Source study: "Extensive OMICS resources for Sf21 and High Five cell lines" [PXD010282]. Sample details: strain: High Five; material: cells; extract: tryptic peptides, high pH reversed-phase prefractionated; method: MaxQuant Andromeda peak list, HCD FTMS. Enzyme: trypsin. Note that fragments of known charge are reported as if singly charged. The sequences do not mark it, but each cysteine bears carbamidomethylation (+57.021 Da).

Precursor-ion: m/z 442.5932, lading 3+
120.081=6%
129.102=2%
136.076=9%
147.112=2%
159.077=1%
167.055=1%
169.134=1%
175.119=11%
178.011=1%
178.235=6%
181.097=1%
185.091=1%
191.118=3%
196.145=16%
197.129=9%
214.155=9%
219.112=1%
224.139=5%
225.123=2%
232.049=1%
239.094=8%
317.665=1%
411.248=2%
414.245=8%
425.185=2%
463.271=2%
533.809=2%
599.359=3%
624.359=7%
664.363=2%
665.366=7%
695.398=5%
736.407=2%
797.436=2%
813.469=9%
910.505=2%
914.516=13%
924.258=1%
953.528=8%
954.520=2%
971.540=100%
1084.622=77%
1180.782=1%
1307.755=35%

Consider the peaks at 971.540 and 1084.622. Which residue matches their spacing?
The observed gap, 113.082, agrees with the residue mass of leucine or isoleucine (L/I), 113.084.

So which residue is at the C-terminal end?
R, arginine.

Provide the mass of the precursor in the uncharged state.
1324.758 Da, the result of (m/z minus 1.00728) times 3.

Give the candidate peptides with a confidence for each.
QLLGTTAARPAAR, 0.99

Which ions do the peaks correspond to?
  175.119 y1
  414.245 y4
  813.469 y8
  914.516 y9
  971.540 y10
  1084.622 y11
  599.359 y12++
  624.359 y6-NH3
  695.398 y7-NH3
  953.528 y10-H2O
  954.520 y10-NH3
  533.809 y11-H2O++
  224.139 b2-H2O
  225.123 b2-NH3
  214.155 a2
  159.077 internal GT

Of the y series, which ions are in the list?
y1, y4, y8, y9, y10, y11 and y12.

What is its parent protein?
alpha-1,2-Mannosidase (LOC113495555, A0A7E5VP90, Trichoplusia ni), residues 524 to 536.

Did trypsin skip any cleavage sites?
Zero.

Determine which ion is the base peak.
At m/z 971.540 the ion is y10, which denotes the last 10 residues (GTTAARPAAR), charge 1+.